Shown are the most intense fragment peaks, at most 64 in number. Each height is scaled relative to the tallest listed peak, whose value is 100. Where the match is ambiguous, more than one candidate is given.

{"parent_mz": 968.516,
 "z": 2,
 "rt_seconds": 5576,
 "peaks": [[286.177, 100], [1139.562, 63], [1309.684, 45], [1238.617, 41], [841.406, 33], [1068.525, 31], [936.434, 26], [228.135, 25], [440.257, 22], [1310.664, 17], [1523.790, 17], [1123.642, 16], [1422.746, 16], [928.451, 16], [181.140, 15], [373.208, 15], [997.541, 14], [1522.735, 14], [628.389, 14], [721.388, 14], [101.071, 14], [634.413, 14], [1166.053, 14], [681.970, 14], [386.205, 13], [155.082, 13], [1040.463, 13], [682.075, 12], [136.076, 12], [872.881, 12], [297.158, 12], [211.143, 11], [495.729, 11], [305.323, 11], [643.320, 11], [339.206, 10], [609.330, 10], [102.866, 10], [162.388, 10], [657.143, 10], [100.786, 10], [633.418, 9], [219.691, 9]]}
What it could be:
- VQNATLAVANITNADSATR(+6.02) (confidence 99%)
Elemental formula: C73[13C]6H136N26O30
Calculated mass: 1935.0117 Da
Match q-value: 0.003
Protein: Stomatin (STOM, P27105)
Taxon: Homo sapiens
Precursor neutral mass: 1935.017 Da
Stretches of unproven order: V1-Q2, N3-A4, N10-I11, T12-D15, S16-T18
Interpreted peaks: int. ATL at 286.177 | y11 at 1139.562 | y13 at 1309.684 | y12 at 1238.617 | y8 at 841.406 | y10 at 1068.525 | b2 at 228.135 | y4 at 440.257 | y15 at 1523.790 | y14 at 1422.746 | y1 at 181.140 | imm Q at 101.071 | b6-18 at 609.330

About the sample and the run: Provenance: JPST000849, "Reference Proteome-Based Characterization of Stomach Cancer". The analysed material came from Homo sapiens. Experimental condition: strain: MKN-74; material: cells; health: stomach cancer; fraction: fraction 7. Peptides were generated by digestion with trypsin. Recorded with HCD fragmentation (instrument: Q Exactive).